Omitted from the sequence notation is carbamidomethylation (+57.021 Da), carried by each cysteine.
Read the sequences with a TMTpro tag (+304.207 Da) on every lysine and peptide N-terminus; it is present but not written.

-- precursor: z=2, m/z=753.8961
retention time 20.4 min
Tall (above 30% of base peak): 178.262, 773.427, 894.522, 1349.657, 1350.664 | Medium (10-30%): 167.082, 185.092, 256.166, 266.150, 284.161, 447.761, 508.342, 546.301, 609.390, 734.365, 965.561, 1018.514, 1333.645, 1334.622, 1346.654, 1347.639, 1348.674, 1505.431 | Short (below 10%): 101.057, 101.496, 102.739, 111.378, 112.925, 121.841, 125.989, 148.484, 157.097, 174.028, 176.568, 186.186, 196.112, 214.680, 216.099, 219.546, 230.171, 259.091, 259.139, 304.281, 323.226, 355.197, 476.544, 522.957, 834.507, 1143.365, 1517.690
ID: GQEDNIGVNTR
Match confidence: fairly high, 90%
Molecular formula: C55[13C]7H104N18[15N]2O23; Monoisotopic mass: 1505.7759 Da; Precursor error: +1.2 ppm; Explained intensity: 13%; Bond coverage: 3 of 10; Protein's organism: Mus musculus; Observed mass: 1505.778 Da; Residues whose order the peaks leave open: G1-D4, N5-I6, V8-R11
Peak annotations:
259.139 → y2-NH3
546.301 → y5
734.365 → b4
773.427 → y7
1018.514 → b7

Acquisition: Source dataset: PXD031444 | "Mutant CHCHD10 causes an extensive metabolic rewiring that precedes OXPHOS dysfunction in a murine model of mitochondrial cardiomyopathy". Sample origin: Mus musculus. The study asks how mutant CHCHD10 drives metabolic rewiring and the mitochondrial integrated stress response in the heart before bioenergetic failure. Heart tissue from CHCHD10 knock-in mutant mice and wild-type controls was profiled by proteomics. Experimental condition: material: heart. Proteins were cut into peptides with trypsin. Mass spectrometer: Orbitrap Fusion Lumos. Fragmentation method: HCD.